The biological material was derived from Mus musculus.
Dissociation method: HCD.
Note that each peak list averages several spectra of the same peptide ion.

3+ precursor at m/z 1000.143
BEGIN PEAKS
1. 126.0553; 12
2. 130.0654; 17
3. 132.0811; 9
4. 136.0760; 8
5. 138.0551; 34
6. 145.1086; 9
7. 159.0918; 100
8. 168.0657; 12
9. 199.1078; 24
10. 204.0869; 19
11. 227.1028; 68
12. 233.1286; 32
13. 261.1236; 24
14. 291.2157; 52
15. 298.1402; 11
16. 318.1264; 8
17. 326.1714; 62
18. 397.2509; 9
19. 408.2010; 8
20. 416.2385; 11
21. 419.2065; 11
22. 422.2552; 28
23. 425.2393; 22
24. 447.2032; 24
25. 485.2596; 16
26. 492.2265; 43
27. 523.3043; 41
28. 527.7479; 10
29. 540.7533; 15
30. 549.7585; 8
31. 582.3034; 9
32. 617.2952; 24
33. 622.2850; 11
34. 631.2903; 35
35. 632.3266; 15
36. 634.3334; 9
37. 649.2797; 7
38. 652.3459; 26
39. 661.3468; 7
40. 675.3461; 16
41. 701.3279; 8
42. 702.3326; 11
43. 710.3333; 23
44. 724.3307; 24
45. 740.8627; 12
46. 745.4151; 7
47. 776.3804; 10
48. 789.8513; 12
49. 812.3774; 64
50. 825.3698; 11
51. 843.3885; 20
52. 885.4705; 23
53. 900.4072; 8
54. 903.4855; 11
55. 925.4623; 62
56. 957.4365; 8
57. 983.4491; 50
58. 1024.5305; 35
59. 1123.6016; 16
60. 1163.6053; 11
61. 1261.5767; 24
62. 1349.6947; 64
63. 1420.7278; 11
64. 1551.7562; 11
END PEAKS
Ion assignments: 291.22: y1 +K[iTRAQ4plex], 422.26: y2 +M, 523.30: y3 +T, 652.35: y4 +E, 812.38: y5 +C[Carbamidomethyl], 925.46: y6 +L, 1024.53: y7 +V, 1123.60: y8 +V, 1349.69: y10 +PE, 675.35: y10++, 1420.73: y11 +A, 416.24: b2 +[iTRAQ4plex]-RD, 843.39: b5 +S[Phospho]FI, 900.41: b6 +G, 549.76: b8++ +TP, 1261.58: b9 +Y, 631.29: b9++, 724.33: b10++ +W, 789.85: b11++ +M, 825.37: b12++ +A, 634.33: y4-H2O, 485.26: b3-H3PO4, 632.33: b4-H3PO4, 745.42: b5-H3PO4, 903.49: b7-H3PO4, 983.45: b7-H2O, 492.23: b7-H2O++, 540.75: b8-H2O++, 1163.61: b9-H3PO4, 582.30: b9-H3PO4++, 622.29: b9-H2O++, 740.86: b11-H3PO4++, 199.11: int TP, 227.10: int PE, 233.13: int PY-CO, 261.12: int PY, 298.14: int APE, 318.13: int WM, 326.17: int PEV, 425.24: int PEVV, 447.20: int PYW, 649.28: int PYWMA, 136.08: imm(Y), 159.09: imm(W), 145.11: whole tag
Top candidate: [iTRAQ4plex]-RDS[Phospho]FIGTPYWMAPEVVLC[Carbamidomethyl]ETMK[iTRAQ4plex]
Reliability: confident, 98%
Mods: an iTRAQ 4-plex tag on the N-terminus, phosphorylation on S3, carbamidomethylation on C18 and an iTRAQ 4-plex tag on K22 | Chemical formula: C126[13C]6H205N30[15N]2O39PS3 | Cleavages seen: 16 of 21 | Source protein: Serine/threonine-protein kinase 10 (Stk10, O55098) | Protein positions: 189-210 | Protein's organism: Mus musculus